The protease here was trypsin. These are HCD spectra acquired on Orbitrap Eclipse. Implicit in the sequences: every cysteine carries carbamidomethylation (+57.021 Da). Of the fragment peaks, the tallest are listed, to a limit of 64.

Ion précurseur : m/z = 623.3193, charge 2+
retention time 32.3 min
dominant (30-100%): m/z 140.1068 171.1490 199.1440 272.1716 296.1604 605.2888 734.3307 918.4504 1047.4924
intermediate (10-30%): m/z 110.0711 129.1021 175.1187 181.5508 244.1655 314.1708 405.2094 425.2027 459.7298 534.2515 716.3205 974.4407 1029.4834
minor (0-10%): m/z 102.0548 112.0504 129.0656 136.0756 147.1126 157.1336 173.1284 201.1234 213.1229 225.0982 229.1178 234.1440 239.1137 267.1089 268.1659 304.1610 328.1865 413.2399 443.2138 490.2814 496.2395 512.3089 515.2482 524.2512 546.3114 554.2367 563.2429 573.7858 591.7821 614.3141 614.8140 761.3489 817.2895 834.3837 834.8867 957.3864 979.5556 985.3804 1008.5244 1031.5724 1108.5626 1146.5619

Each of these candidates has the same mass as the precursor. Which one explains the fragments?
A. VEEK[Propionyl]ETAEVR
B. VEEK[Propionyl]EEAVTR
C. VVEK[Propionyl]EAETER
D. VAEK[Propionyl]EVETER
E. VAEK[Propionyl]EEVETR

Answer: C
The b and y ions that match come to 4 for A, 4 for B, 15 for C, 6 for D and 4 for E.

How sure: strong
What each peak is: 175.12 is y1 +R, 304.16 is y2 +E, 405.21 is y3 +T, 534.25 is y4 +E, 605.29 is y5 +A, 734.33 is y6 +E, 918.45 is y7 +K[Propionyl], 459.73 is y7++, 1047.49 is y8 +E, 524.25 is y8++, 1146.56 is y9 +V, 573.79 is y9++, 199.14 is b2 +VV, 328.19 is b3 +E, 512.31 is b4 +K[Propionyl], 716.32 is y6-H2O, 1029.48 is y8-H2O, 515.25 is y8-H2O++, 171.15 is a2, 614.31 is p-H2O++, 201.12 is int(VE-CO), 229.12 is int(VE), 296.16 is int(EK[Propionyl]-H2O), 314.17 is int(EK[Propionyl]), 413.24 is int(VEK[Propionyl]), 425.20 is int(EK[Propionyl]E-H2O), 443.21 is int(EK[Propionyl]E), 102.05 is E immonium